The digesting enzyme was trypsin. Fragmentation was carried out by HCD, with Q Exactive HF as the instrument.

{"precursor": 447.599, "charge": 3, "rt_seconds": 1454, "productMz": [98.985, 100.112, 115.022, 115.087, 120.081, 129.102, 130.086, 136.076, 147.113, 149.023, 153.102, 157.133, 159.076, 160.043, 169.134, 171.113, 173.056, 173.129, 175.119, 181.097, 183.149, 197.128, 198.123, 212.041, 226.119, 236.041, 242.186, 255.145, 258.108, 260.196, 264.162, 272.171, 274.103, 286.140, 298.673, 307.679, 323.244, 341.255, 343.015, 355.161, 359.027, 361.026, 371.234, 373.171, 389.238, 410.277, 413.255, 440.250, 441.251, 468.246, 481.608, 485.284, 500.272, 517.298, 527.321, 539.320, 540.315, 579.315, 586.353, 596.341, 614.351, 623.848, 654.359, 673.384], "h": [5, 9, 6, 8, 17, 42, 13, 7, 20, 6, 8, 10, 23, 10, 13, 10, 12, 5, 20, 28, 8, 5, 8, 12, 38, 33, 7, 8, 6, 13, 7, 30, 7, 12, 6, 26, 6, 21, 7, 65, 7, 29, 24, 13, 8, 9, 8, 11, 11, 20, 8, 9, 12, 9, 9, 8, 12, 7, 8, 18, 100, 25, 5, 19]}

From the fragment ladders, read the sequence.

The 3+ precursor at m/z 447.599 corresponds to a neutral mass of 1339.775 Da.

We read the y series from the C-terminus, starting from water plus a proton (19.018):
y1 147.113: +128.095 = K
y2 260.196: +113.083 = L/I
y3 389.238: +129.042 = E
y4 517.298: +128.060 = Q
MH+ exceeds the last y ion by 823.48, corresponding to a stretch of undetermined residues

b-ion series, N-terminus onward, starting at 1.007 (a proton):
b2 242.186: +241.179 = maybe K + L/I; order not shown
b3 341.255: +99.069 = V
b4 527.321: +186.066 = E(+57.02)
b5 614.351: +87.030 = S

The complement of y 517.298 lies 210.14 from b 614.351: maybe L/I + P; order not shown

Partial sequence: {241.179}VE[Carbamidomethyl]S{210.14}QELK. I and L are not distinguished.

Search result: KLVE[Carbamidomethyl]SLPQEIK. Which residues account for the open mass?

- KL: calculated 241.179, observed 241.179
- LP: calculated 210.137, observed 210.14
Peptide mass: 1339.771 Da (calculated).

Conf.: high
Peak assignments: 129.10 (y1-H2O) | 130.09 (y1-NH3) | 147.11 (y1) | 242.19 (b2) | 260.20 (y2) | 264.16 (b4++) | 298.67 (b5-H2O++) | 307.68 (b5++) | 323.24 (b3-H2O) | 341.26 (b3) | 355.16 (internal-PQE) | 373.17 (internal-VE[Carbamidomethyl]S) | 389.24 (y3) | 468.25 (internal-LPQE) | 500.27 (y4-NH3) | 517.30 (y4) | 527.32 (b4) | 586.35 (a5) | 596.34 (b5-H2O) | 614.35 (b5)